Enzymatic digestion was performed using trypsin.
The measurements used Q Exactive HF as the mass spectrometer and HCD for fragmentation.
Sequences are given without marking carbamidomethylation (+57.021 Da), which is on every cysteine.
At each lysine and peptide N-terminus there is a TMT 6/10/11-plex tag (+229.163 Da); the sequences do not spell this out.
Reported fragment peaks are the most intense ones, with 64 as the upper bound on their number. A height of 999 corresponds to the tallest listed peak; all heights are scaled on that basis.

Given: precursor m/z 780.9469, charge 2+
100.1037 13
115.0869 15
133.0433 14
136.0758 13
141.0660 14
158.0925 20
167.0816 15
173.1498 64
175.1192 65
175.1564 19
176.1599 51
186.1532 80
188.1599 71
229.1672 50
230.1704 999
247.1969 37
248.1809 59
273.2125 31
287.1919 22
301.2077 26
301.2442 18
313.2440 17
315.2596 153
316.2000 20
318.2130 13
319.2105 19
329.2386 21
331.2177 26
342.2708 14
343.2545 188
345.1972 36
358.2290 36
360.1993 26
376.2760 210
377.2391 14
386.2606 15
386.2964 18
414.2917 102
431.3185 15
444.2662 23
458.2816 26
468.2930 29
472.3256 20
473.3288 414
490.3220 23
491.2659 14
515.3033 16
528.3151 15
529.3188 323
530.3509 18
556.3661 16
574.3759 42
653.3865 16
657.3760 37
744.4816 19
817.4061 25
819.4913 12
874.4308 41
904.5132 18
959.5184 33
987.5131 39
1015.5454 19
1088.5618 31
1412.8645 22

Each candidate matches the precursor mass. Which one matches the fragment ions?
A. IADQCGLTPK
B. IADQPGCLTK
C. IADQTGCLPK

The peptide is IADQCGLTPK (A). The b and y ion matches total 13 for A, 6 for B and 8 for C.

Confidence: very high, 99%
Identified fragments: immonium C(cam) (133.0433), tag ion (230.1704), a1 (315.2596), b1 (343.2545), y1 (376.2760), a2 (386.2964), b2 (414.2917), y2 (473.3288), b3 (529.3188), y3-H2O (556.3661), y3 (574.3759), b4 (657.3760), y5 (744.4816), b5 (817.4061), b6 (874.4308), y6 (904.5132), a7 (959.5184), b7 (987.5131), y7-NH3 (1015.5454), b8 (1088.5618)